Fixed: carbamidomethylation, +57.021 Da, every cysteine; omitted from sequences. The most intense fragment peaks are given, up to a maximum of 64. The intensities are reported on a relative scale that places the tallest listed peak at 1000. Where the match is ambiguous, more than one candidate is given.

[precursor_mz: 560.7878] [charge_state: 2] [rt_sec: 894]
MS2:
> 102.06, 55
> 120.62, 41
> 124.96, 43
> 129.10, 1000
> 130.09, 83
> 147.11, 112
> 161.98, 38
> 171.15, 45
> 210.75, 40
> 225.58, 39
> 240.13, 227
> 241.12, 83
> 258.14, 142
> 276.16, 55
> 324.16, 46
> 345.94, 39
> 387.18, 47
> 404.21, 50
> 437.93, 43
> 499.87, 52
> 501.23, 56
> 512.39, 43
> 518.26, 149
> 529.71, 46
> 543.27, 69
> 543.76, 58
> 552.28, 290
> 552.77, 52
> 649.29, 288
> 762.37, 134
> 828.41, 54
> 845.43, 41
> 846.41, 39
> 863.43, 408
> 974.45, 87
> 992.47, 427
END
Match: KETIMNQEK (99%)
Modified residues: none
Chemical formula: C46H81N13O17S
Calculated mass: 1119.5594 Da
Explained intensity: 85%
Bond coverage: 8 of 8
Source protein: Transcription factor BTF3 (BTF3, P20290)
Organism: Homo sapiens
Assigned peaks: 102.06 immonium E; 129.10 y_1-H2O; 130.09 y_1-NH3; 147.11 y_1; 240.13 b_2-H2O; 241.12 b_2-NH3; 258.14 b_2; 276.16 y_2; 387.18 y_3-NH3; 404.21 y_3; 501.23 y_4-NH3; 518.26 y_4; 552.28 precursor-NH3 2+; 649.29 y_5; 762.37 y_6; 828.41 b_7-NH3; 845.43 b_7; 846.41 y_7-NH3; 863.43 y_7; 974.45 b_8; 992.47 y_8

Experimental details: Derived from Homo sapiens. The sample: strain: HUVEC; material: endothelial cell lysate immunoprecipitate; genotype: p130Cas 15F mutant overexpression; treatment: VEGF; time: 30 min; extract: p130Cas IP; method: nanoLC-MS/MS Q Exactive, label-free DDA. Fragmentation was carried out by HCD.